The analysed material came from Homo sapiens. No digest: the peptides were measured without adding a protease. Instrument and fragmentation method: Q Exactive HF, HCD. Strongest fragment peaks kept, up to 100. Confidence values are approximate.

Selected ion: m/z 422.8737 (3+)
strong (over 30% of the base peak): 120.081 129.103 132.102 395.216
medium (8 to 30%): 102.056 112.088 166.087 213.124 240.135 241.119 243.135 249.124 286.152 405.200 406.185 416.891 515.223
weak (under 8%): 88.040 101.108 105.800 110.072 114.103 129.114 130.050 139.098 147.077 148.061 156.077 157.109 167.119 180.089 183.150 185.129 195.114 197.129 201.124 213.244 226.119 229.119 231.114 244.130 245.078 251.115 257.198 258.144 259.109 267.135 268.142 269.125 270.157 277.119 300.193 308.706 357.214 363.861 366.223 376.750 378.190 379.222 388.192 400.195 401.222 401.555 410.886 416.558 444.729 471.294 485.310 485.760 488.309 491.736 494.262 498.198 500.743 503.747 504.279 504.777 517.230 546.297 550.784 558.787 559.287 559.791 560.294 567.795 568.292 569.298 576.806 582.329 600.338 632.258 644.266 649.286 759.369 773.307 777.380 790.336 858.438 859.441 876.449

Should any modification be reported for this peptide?
None.

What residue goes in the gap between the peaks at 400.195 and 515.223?
The gap is 115.028, which matches aspartate (D), residue mass 115.027.

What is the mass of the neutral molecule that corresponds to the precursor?
First m/z − 1.00728, then × 3: 1265.599 Da.

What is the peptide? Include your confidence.
1. RENDEEKVTF	0.99

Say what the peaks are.
imm. F at 120.08 | b_2 at 286.15 | imm. E at 102.06 | y_1 at 166.09 | y_2-H2O at 249.12 | imm. R-NH3 at 112.09 | b_4 at 515.22 | imm. D at 88.04 | b_8-H2O++ at 491.74 | b_2-NH3 at 269.13 | b_3 at 400.20 | a_1 at 129.11 | b_8++ at 500.74 | b_2-H2O at 268.14 | b_6 at 773.31 | imm. K at 101.11 | y_2 at 267.14 | b_5 at 644.27 | b_4-NH3 at 498.20

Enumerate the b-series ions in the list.
b2, b3, b4, b5, b6 and b8.

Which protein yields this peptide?
DNA/RNA-binding protein KIN17 (KIN, O60870), residues 196 to 205.